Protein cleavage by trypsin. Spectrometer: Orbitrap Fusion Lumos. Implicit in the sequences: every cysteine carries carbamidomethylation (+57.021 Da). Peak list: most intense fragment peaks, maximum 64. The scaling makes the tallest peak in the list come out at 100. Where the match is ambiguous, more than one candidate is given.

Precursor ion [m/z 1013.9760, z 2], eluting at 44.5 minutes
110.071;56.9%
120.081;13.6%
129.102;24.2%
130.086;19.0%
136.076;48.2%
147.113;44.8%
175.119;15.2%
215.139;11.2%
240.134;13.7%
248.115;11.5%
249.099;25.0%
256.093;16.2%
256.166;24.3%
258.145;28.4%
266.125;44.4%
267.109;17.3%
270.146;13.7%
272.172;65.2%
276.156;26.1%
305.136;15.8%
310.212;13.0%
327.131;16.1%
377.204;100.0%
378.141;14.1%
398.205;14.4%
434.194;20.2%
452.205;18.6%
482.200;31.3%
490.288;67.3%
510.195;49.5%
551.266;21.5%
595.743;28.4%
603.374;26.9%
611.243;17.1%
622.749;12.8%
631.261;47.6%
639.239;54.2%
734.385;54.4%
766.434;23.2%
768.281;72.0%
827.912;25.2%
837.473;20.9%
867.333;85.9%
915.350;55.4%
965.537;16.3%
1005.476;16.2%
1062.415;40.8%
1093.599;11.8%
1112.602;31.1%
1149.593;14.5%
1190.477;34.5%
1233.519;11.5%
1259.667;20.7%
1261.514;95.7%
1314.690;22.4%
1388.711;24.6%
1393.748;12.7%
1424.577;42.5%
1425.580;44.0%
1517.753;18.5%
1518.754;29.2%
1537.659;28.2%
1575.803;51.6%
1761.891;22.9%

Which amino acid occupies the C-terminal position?
Lysine (K)

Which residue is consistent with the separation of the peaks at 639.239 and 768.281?
That is a gap of 129.042, so it matches glutamate (E) (residue mass 129.043).

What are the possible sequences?
DEQHEEFFQAYIITEK
Chance of being right: 99%

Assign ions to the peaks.
y1 147.113 | y2 276.156 | y3 377.204 | y4 490.288 | y5 603.374 | y6 766.434 | y7 837.473 | y8 965.537 | y9 1112.602 | y10 1259.667 | y11 1388.711 | y12 1517.753 | y13(2+) 827.912 | b4 510.195 | b5 639.239 | b6 768.281 | b7 915.350 | b8 1062.415 | b9 1190.477 | b9(2+) 595.743 | b10 1261.514 | b10(2+) 631.261 | b11 1424.577 | b12 1537.659 | y1-H2O 129.102 | y1-NH3 130.086 | y2-H2O 258.145 | b10-NH3(2+) 622.749 | a4 482.200 | a5 611.243 | a10 1233.519 | int. IT 215.139 | int. HE-H2O 249.099 | int. QH 266.125 | int. HE 267.109 | imm H 110.071 | imm F 120.081 | imm Y 136.076 | b11 isotope 1425.580 | y12 isotope 1518.754

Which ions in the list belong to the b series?
b4, b5, b6, b7, b8, b9, b10, b11 and b12.

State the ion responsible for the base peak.
m/z: 377.204 | Ion: y3 | Description: the last 3 residues (TEK), charge 1+